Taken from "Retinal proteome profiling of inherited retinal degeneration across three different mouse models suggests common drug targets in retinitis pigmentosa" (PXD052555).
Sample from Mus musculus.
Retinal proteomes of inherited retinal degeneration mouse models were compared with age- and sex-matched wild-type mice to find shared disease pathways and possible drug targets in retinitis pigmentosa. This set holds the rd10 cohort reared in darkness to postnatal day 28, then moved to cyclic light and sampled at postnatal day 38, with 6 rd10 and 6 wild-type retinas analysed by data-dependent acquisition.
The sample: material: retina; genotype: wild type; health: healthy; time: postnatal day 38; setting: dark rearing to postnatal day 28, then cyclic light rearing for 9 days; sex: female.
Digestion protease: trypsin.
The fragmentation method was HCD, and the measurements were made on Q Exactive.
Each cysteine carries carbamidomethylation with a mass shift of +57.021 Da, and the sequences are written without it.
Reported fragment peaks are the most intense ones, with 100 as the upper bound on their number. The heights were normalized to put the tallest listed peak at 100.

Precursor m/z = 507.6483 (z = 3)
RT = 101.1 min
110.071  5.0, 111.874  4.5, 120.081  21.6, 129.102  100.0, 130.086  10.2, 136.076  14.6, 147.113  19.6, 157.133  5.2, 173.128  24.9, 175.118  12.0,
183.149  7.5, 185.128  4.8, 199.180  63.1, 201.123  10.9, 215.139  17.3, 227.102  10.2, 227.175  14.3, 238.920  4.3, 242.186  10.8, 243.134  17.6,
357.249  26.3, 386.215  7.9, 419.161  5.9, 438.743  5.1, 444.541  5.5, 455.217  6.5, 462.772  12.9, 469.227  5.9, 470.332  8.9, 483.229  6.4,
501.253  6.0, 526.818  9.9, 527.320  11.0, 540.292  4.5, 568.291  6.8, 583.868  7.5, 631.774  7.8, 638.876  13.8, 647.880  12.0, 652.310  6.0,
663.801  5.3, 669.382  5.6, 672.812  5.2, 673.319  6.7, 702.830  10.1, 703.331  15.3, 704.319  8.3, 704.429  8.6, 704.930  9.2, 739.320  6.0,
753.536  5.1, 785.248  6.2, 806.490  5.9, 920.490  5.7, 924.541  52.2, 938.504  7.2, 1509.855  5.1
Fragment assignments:
* 147.113 = y1
* 357.249 = y3
* 470.332 = y4
* 924.541 = y8
* 462.772 = y8^2
* 526.818 = y9^2
* 647.880 = y11^2
* 704.429 = y12^2
* 227.175 = b2
* 129.102 = y1-H2O
* 130.086 = y1-NH3
* 242.186 = y2-H2O
* 638.876 = y11-H2O^2
* 199.180 = a2
* 527.320 = y9^2 13C
* 704.930 = y12^2 13C
Putative peptide: LLEIKPEVELPLK
Match probability: 0.99
Other possibilities: none
Molecular formula: C72H125N15O20
Mass error: +0.4 ppm
Backbone bonds with an ion: 7 of 12
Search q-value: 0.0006
Source protein: Zinc finger protein DPF3 (Dpf3, P58269)
Residues: 95-107
Species: Mus musculus
Stretches of unproven order: E3-I4, P6-E9, P11-L12